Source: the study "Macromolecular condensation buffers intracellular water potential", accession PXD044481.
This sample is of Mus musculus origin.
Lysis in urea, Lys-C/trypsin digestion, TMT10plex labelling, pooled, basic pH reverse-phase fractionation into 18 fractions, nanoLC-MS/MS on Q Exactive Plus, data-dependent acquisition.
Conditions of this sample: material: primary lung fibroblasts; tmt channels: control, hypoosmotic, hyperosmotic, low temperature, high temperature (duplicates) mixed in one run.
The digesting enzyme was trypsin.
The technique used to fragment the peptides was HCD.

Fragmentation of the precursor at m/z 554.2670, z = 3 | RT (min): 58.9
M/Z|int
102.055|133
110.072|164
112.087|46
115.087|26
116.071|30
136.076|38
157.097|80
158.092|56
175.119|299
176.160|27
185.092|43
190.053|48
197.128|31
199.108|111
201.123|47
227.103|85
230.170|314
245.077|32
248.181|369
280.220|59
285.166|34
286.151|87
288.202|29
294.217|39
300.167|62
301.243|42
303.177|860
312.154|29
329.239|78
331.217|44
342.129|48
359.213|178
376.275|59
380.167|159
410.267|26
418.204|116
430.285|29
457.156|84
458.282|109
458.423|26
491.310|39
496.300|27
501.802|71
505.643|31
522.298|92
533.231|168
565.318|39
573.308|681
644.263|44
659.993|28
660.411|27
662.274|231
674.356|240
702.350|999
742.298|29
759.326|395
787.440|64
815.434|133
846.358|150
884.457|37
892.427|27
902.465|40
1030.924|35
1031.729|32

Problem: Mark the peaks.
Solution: 175.119 -> y1 +R; 303.177 -> y2 +Q; 418.204 -> y3 +D; 533.231 -> y4 +D; 662.274 -> y5 +E; 759.326 -> y6 +P; 380.167 -> y6(2+); 846.358 -> y7 +S; 359.213 -> b1 +[TMT6plex]-E; 458.282 -> b2 +V; 573.308 -> b3 +D; 702.350 -> b4 +E; 815.434 -> b5 +I; 902.465 -> b6 +S; 158.092 -> y1-17; 285.166 -> y2-18; 286.151 -> y2-17; 644.263 -> y5-18; 742.298 -> y6-17; 884.457 -> b6-18; 331.217 -> a1; 430.285 -> a2; 674.356 -> a4; 787.440 -> a5; 157.097 -> internal SP-28; 185.092 -> internal SP; 199.108 -> internal PE-28; 201.123 -> internal IS; 227.103 -> internal PE; 245.077 -> internal DE; 342.129 -> internal PED; 457.156 -> internal PEDD; 102.055 -> Imm-E; 112.087 -> Imm-R-17; 230.170 -> cleaved tag

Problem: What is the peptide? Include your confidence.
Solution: [TMT6plex]-EVDEISPEDDQR
Reliability: high
Competing matches: none close

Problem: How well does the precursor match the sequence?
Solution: From the calculated m/z, 554.2670, an error of +0.1 ppm follows.

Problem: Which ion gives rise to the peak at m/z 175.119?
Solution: That's y1 at m/z 175.119, in other words the last residue (R), charge 1+.